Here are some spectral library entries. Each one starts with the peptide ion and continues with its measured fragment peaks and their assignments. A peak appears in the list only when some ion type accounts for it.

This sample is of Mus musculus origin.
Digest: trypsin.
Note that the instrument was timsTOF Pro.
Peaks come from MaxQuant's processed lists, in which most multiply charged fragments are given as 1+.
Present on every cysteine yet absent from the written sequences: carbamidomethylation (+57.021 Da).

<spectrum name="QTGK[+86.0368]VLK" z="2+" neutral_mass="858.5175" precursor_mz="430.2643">
<mz_array>260.196 359.267 366.230 573.389 630.415 696.402 713.422</mz_array>
<intensity_array>100 53 20 37 73 17 20</intensity_array>
<label>"y_2" "y_3" "y_6 2+" "y_4" "y_5" "b_6-NH3" "b_6"</label>
</spectrum>
Reliability: probable, 90%

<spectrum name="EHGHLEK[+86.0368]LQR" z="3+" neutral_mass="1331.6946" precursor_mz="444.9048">
<mz_array>303.175 343.159 352.159 416.261 433.196 443.177 461.185 630.399 685.309 703.314 759.438 872.515 899.434 917.455 1009.576 1066.591 1203.656 1332.700</mz_array>
<intensity_array>1 2 2 4 3 1 2 4 2 1 7 3 3 4 2 9 9 100</intensity_array>
<label>"y_2" "b_6-H2O 2+" "b_6 2+" "y_3" "a_4" "b_4-H2O" "b_4" "y_4" "b_6-H2O" "b_6" "y_5" "y_6" "b_7-H2O" "b_7" "y_7" "y_8" "y_9" "p"</label>
</spectrum>
Reliability: probable, 90%